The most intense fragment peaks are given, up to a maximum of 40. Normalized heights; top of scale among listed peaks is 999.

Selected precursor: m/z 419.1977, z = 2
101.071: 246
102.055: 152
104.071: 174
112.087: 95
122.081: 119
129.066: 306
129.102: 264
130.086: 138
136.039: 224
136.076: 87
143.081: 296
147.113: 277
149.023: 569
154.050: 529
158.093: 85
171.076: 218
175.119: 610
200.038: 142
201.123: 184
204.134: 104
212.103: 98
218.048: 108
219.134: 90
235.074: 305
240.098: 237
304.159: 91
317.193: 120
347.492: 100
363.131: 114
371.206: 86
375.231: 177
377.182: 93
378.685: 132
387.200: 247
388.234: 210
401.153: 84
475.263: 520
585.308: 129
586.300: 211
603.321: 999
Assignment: SM(ox)QSAAAR (0.99)
Modified residues: oxidation on M2 | Elemental formula: C31H56N12O13S | Matched intensity: 47% | Bonds covered: 5 of 7
Fragment ions: 603.321 y6; 175.119 y1; 475.263 y5; 235.074 b2; 387.200 prec-CH4SO++; 101.071 imm(Q); 171.076 b2-CH4SO; 586.300 y6-NH3; 388.234 y4; 585.308 y6-H2O; 317.193 y3; 363.131 b3; 112.087 imm(R-NH3); 371.206 y4-NH3; 158.093 y1-NH3

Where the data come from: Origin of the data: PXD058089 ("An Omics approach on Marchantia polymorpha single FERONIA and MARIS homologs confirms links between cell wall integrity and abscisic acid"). The specimen is from Marchantia polymorpha. Recorded for this sample: run type: fraction series; material: thallus with rhizoids; pooled conditions: Tak-1, Tak-2, Mpfer-1, Mpmri-1; extract: strong cation exchange fractionation; fraction: SCX fraction 6. Proteins were proteolysed with trypsin. MS/MS on Q Exactive Plus, fragmentation by HCD.